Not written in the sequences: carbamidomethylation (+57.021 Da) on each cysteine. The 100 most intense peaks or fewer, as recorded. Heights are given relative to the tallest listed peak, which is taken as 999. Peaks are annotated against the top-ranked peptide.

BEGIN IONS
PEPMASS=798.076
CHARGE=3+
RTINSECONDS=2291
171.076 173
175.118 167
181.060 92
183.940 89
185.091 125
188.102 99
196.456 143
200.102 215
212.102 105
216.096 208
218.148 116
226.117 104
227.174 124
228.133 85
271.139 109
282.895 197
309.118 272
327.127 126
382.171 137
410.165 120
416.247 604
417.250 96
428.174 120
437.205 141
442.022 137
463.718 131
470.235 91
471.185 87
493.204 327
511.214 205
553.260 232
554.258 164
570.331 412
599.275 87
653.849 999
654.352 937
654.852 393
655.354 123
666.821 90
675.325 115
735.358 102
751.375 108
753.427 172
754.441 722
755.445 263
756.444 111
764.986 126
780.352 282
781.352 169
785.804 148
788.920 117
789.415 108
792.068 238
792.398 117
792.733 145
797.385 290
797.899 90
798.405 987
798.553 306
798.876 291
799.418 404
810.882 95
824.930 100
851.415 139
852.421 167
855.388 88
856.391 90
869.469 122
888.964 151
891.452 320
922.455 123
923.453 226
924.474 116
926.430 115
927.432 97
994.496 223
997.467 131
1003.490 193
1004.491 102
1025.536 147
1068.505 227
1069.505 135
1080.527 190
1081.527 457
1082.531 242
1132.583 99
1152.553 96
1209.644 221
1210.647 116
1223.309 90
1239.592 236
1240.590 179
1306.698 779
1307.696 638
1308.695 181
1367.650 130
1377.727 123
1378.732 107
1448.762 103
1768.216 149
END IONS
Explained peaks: y(2)+ +AK = 218.148, y(4)+ +PT = 416.247, y(7)+ +PQL = 754.441, y(8)+ +D = 869.469, y(11)+ +PDK = 1209.644, y(12)+ +P = 1306.698, y(12)++ = 653.849, y(13)+ +A = 1377.727, y(14)+ +A = 1448.762, y(16)++ +GA = 788.920, b(2)+ +SQ = 216.096, b(6)-H2O+ = 599.275, b(9)-H2O+ = 855.388, b(10)-H2O+ = 926.430, b(11)-H2O+ = 997.467, b(12)-H2O+ = 1068.505, b(17)-H2O++ = 810.882, a(2)+ = 188.102, precursor-H2O+++ = 792.068, internal AGA = 200.102, internal AQA = 271.139, internal PPDKD = 553.260, y(4)+ 13C = 417.250, internal PPDKD 13C = 554.258, y(12)++ 13C = 654.352, y(12)++ 13C2 = 654.852, y(12)++ 13C3 = 655.354, y(7)+ 13C = 755.445, y(7)+ 13C2 = 756.444, y(16)++ 13C = 789.415, precursor-H2O+++ 13C = 792.398, precursor-H2O+++ 13C2 = 792.733, b(9)-H2O+ 13C = 856.391, b(10)-H2O+ 13C = 927.432, b(12)-H2O+ 13C = 1069.505, y(11)+ 13C = 1210.647, y(12)+ 13C = 1307.696, y(12)+ 13C2 = 1308.695, y(13)+ 13C = 1378.732
Best hit: SQTTQAQAGAAAPPDKDPQLPTAK
Estimated confidence: good, 90%
Lower-ranked matches: nothing close
Monoisotopic mass: 2391.2030 Da
Cleavages seen: 10 of 23
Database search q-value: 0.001
Protein: Si:dkey-12j5.1 (si:dkey-12j5.1, A0A671TP69)
Location: 156-179
Taxon: Sparus aurata
Peptide ends: one end was not made by the enzyme
Order not shown by the fragments: S1-Q2, T3-A8, G9-A10, P14-K16, P18-L20, P21-T22, A23-K24

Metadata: Derived from Sparus aurata. Recorded for this sample: material: skin mucus; treatment: hypoxia. Peptides were produced with trypsin as the protease. MS instrument: Q Exactive.